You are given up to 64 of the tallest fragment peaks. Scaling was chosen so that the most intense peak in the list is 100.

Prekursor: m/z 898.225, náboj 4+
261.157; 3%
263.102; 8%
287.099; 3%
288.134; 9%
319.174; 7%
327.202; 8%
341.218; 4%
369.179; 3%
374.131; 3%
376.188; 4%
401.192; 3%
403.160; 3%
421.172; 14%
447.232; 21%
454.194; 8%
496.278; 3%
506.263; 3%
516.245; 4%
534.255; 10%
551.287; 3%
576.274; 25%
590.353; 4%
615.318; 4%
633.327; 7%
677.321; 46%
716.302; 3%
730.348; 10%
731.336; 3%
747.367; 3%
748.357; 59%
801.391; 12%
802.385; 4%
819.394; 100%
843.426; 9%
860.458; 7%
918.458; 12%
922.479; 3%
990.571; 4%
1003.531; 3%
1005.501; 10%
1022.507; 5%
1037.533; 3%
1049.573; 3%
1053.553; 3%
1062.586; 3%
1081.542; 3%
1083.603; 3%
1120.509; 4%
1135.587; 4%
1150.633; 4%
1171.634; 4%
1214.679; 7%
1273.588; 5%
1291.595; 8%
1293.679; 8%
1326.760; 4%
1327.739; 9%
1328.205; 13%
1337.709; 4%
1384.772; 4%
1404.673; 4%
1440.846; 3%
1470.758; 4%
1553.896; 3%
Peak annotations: {"y8": 819.394, "y7": 748.357, "y6": 677.321, "y5": 576.274, "y4": 447.232, "b4": 421.172, "b27-NH3²⁺": 1328.205, "y8-H2O": 801.391, "y9": 918.458, "y10": 1005.501, "b5": 534.255, "b7-NH3": 730.348, "b3-H2O": 288.134, "b8-NH3": 843.426, "y14": 1291.595, "internal FD": 263.102, "internal LVN": 327.202, "y3": 319.174, "b6": 633.327, "b8": 860.458, "y14-H2O": 1273.588, "b5-H2O": 516.245, "internal FDL": 376.188, "b6-H2O": 615.318, "y15": 1404.673, "internal NIL": 341.218, "b7": 747.367, "internal GGGD": 287.099, "y7-NH3": 731.336, "y8-H2O²⁺": 401.192, "b4-H2O": 403.160, "a5": 506.263}
Sequence: GTFDLVNILADLSKDKGAITIIGGGDSVAATEQSGR
Confidence: probable
Alternative assignments: -
Mods: none | Elemental formula: C154H257N43O55 | Calculated mass: 3588.8635 Da | Explained intensity: 77% | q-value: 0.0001 | Protein: Phosphoglycerate kinase (PGK1, Q9M7P7) | Protein positions: 374-409 | Taxon: Phaeodactylum tricornutum | Stretches of unproven order: G1-D4, L9-I21, G23-D26, S34-R36

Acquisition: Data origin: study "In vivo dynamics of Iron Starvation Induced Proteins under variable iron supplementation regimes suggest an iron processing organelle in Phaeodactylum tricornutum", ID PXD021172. organism=Phaeodactylum tricornutum. The protein sample was treated with trypsin for digestion. The measurements were made on Q Exactive Plus.